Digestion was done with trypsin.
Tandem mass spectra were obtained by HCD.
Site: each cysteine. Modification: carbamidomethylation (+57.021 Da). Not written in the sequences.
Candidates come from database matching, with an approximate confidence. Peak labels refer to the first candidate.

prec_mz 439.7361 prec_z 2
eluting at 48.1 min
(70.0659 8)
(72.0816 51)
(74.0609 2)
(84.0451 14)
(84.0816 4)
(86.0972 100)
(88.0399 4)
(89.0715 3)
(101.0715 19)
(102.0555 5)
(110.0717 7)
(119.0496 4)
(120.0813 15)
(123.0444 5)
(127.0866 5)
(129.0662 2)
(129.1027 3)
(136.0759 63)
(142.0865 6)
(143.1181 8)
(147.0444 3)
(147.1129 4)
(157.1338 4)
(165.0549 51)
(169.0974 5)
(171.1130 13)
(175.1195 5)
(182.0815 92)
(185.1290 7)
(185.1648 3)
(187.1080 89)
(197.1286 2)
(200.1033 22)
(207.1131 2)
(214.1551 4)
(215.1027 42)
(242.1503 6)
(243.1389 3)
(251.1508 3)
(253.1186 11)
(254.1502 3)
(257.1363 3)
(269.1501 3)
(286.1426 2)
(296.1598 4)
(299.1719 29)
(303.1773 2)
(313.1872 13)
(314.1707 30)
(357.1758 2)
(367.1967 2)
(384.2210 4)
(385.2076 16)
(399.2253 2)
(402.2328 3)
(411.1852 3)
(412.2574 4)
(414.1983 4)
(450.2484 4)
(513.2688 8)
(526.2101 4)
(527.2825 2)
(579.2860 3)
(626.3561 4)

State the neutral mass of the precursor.
877.458 Da, calculated as (m/z − 1.00728) × 2.

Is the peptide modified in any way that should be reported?
Modifications to report: none.

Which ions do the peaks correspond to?
y1 +Y = 182.0815, y2 +A = 253.1186, b2 +DV = 215.1027, b3 +V = 314.1707, b4 +A = 385.2076, b5 +Q = 513.2688, b6 +L = 626.3561, b3-H2O = 296.1598, b4-H2O = 367.1967, a1 = 88.0399, a2 = 187.1080, int VA-CO = 143.1181, int LA-CO = 157.1338, int VA = 171.1130, int LA = 185.1290, int AQ = 200.1033, int QL-CO = 214.1551, int QL = 242.1503, int VAQ = 299.1719, int AQL = 313.1872, int VAQL = 412.2574, imm. V = 72.0816, imm. Q-NH3 = 84.0451, imm. L/I = 86.0972, imm. Q = 101.0715, imm. Y = 136.0759

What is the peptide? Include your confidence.
DVVAQLAY - near certain, 98%